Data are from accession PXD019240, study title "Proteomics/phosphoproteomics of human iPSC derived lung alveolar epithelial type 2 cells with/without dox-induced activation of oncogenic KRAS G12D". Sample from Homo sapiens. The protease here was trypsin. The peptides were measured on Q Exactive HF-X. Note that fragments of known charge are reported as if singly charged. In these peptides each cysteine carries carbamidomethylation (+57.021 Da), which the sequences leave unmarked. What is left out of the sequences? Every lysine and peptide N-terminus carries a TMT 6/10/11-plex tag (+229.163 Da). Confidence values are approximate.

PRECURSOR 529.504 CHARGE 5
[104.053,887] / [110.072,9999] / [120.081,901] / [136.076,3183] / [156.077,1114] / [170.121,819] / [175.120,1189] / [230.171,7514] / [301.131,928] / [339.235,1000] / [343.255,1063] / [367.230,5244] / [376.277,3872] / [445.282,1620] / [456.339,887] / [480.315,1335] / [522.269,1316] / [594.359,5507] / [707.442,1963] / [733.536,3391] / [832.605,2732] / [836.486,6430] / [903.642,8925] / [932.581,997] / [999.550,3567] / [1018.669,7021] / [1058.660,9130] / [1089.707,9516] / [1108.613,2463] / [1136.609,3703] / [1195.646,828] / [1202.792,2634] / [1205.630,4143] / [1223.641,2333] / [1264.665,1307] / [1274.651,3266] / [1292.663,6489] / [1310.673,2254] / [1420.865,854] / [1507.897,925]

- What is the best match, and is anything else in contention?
  HLNLEYHSSMIADAVKK (confidence 99%)

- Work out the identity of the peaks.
  104.05 imm M, 110.07 imm H, 136.08 imm Y, 230.17 cleaved tag, 301.13 YH internal, 339.24 a1, 367.23 b1, 376.28 y1, 445.28 y8+++, 480.32 b2, 594.36 b3, 707.44 b4, 733.54 y2, 832.61 y3, 836.49 b5, 903.64 y4, 999.55 b6, 1018.67 y5, 1089.71 y6, 1108.61 a7, 1136.61 b7, 1195.65 a8, 1202.79 y7, 1205.63 b8-H2O, 1223.64 b8, 1292.66 b9-H2O, 1310.67 b9, 1420.87 y9, 1507.90 y10

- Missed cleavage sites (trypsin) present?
  missed=1; after K16.

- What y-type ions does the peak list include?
  y1, y2, y3, y4, y5, y6, y7, y8, y9 and y10.

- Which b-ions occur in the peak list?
  b1, b2, b3, b4, b5, b6, b7, b8 and b9.

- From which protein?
  Isocitrate dehydrogenase [NAD] subunit beta, mitochondrial (IDH3B, O43837), residues 335 to 351.